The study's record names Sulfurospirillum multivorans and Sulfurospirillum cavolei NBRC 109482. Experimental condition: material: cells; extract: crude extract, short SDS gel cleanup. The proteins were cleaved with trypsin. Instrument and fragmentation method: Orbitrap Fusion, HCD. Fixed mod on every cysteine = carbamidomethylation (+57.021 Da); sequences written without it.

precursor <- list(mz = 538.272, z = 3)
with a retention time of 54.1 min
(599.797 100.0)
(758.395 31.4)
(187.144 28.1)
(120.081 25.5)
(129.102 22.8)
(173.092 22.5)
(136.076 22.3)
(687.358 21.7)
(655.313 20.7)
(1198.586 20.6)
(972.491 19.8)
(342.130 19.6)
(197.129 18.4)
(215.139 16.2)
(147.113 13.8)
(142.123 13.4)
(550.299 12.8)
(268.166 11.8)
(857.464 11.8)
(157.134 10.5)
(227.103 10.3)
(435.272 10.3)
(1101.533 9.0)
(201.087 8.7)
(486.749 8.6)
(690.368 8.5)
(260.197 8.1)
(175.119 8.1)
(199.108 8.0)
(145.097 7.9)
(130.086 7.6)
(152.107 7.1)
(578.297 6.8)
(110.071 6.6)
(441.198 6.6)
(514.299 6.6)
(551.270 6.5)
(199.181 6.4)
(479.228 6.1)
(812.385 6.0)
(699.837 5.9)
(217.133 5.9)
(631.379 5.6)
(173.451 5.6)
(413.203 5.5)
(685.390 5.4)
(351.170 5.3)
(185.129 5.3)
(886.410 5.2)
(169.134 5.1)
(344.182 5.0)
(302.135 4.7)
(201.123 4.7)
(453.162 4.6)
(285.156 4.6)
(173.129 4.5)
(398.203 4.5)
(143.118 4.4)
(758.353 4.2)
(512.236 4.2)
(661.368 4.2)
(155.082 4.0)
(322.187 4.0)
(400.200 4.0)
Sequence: LTAEPEDVAHDIFR, confident, 99%
Mods: none | Elemental formula: C71H109N19O24 | Matched intensity: 68% | Backbone bonds with an ion: 11 of 13 | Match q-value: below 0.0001 | Measured neutral mass: 1611.794 Da
Annotation: y1 175.119, y2 322.187, y3 435.272, y4 550.299, y5 687.358, y5²⁺ 344.182, y6 758.395, y7 857.464, y8 972.491, y8²⁺ 486.749, y9 1101.533, y9²⁺ 551.270, y10 1198.586, y10²⁺ 599.797, y12²⁺ 699.837, b2 215.139, y11-H2O²⁺ 655.313, b2-H2O 197.129, b3-H2O 268.166, a2 187.144, internal TA-CO 145.097, internal TA-H2O 155.082, internal TA 173.092, internal EP-CO 199.108, internal AE 201.087, internal EP 227.103, internal TAE 302.135, internal PED 342.130, internal PEDV 441.198, internal PEDVA 512.236, H immonium 110.071, F immonium 120.081
Likely co-fragmented peptide: KFGFYDQFVQGM(ox)K, charge 3, m/z 537.59; its peaks: y1 147.113, y3 351.170, y4 479.228, y5 578.297, b6 758.353, b7 886.410